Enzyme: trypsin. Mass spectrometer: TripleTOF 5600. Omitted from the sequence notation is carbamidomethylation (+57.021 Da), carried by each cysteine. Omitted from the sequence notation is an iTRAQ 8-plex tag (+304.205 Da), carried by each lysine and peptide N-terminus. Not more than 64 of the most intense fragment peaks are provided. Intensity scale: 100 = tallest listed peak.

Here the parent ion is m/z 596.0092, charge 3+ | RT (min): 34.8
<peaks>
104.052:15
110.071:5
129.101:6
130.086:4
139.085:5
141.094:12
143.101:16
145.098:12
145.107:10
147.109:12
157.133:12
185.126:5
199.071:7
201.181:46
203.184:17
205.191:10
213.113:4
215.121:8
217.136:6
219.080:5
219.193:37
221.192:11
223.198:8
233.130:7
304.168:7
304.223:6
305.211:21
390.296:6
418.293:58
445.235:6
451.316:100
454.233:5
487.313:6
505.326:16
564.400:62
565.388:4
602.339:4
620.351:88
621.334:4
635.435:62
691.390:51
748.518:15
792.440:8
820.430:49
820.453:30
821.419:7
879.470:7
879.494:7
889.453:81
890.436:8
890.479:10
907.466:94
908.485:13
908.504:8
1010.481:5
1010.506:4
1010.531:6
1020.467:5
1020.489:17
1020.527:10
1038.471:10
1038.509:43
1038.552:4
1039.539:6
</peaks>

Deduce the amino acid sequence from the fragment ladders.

The 3+ precursor ion, m/z 596.0092, has neutral mass 1785.006 Da.

The y ladder begins at 19.018 (water plus a proton) and is read from the C-terminus:
y1 451.316: +432.298 = K(+304.21)
y2 564.400: +113.084 = L/I
y3 635.435: +71.035 = A
y4 748.518: +113.083 = L/I
Gap between the last y ion and the whole peptide (MH+): 1037.50 = a gap (residues unknown)

The b-ion series, read from the N-terminus, with a start of 1.007 (one proton):
b1 418.293: +417.286 = L/I with the terminal +304.21
b2 505.326: +87.033 = S
b3 620.351: +115.025 = D
b4 691.390: +71.039 = A
b5 820.430: +129.040 = E
b6 907.466: +87.036 = S
b7 1038.509: +131.043 = M

The matched peptide reads LSDAESMIALK and has a calculated mass of 1785.017 Da. The masses do not tell L from I, so that choice is not read from the ladders.

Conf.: 99%
Peak assignments: 451.316 is y1 | 564.400 is y2 | 635.435 is y3 | 748.518 is y4 | 418.293 is b1 | 505.326 is b2 | 620.351 is b3 | 691.390 is b4 | 820.430 is b5 | 907.466 is b6 | 1038.509 is b7 | 487.313 is b2-H2O | 602.339 is b3-H2O | 889.453 is b6-H2O | 1020.489 is b7-H2O | 390.296 is a1 | 792.440 is a5 | 879.470 is a6 | 1010.506 is a7 | 157.133 is internal IA-CO | 185.126 is internal IA | 219.080 is internal SM | 104.052 is imm. M | 305.211 is intact tag